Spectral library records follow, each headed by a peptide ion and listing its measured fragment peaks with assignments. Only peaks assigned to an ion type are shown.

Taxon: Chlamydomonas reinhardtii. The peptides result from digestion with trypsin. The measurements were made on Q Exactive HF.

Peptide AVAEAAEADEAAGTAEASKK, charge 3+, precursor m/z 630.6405
129.102 7 y1-18
143.082 3 int. AA
143.118 18 a2
147.113 3 y1
171.113 17 b2
201.087 17 int. AE
242.150 7 b3
272.124 22 int. AEA
316.114 8 int. EAD
343.161 9 int. AEAA
362.240 4 y3
433.277 6 y4
467.255 3 y10^2
562.320 4 y5
589.288 7 y12^2
734.399 12 y7
791.427 72 y8
862.463 100 y9
933.498 82 y10
1177.570 94 y12
1248.604 20 y13
1448.677 22 y15
1519.723 23 y16
1719.795 37 y18
Probability correct: 0.99

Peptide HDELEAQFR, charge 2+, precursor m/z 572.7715
110.071 11 imm H
175.119 11 y1
253.093 7 b2
364.125 3 b3-18
521.280 13 y4
650.317 10 y5
763.404 11 y6
874.449 7 y7-18
892.445 49 y7
1007.475 100 y8
Probability correct: 0.99

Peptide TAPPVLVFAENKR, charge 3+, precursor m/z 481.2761
155.081 5 b2-18
158.092 4 y1-17
173.092 4 b2
175.119 21 y1
294.181 6 int. PPV
310.212 11 int. PVL
382.707 9 y6^2
391.565 9 y10^3
407.263 14 int. PPVL
417.255 13 y3
506.333 19 int. PPVLV
546.298 28 y4
586.840 13 y10^2
617.336 44 y5
764.400 100 y6
863.478 57 y7
976.555 87 y8
1269.730 52 y11
Probability correct: 0.99

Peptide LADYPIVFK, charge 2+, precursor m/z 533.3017
120.081 40 imm F
130.086 9 y1-17
136.076 23 imm Y
147.113 39 y1
157.133 30 a2
185.128 16 b2
294.181 20 y2
300.154 17 b3
310.212 29 int. PIV
350.136 24 int. ADY
376.149 61 int. DYP
603.388 100 y5
952.509 88 y8
Probability correct: 0.98